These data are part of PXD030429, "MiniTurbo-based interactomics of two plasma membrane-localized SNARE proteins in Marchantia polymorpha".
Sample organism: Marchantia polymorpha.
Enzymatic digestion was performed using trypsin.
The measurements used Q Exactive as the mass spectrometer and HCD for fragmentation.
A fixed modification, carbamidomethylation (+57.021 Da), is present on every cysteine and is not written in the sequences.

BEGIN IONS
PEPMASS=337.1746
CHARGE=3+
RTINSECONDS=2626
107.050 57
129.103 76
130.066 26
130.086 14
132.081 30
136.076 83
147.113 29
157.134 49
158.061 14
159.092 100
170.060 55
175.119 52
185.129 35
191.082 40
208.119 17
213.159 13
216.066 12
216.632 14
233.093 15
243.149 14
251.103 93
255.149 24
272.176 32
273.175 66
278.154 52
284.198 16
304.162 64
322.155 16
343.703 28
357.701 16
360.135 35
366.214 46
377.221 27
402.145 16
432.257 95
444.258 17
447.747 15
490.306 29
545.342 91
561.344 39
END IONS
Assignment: DYWLKER (99%)
Modifications: none
Formula: C47H68N12O13
Error: -0.9 ppm
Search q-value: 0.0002
Annotated peaks: 175.119 [y_1 +R] | 304.162 [y_2 +E] | 432.257 [y_3 +K] | 216.632 [y_3 2+] | 545.342 [y_4 +L] | 273.175 [y_4 2+] | 366.214 [y_5 2+ +W] | 447.747 [y_6 2+ +Y] | 208.119 [y_3-NH3 2+] | 357.701 [y_5-NH3 2+] | 251.103 [a_2] | 136.076 [Y immonium] | 159.092 [W immonium]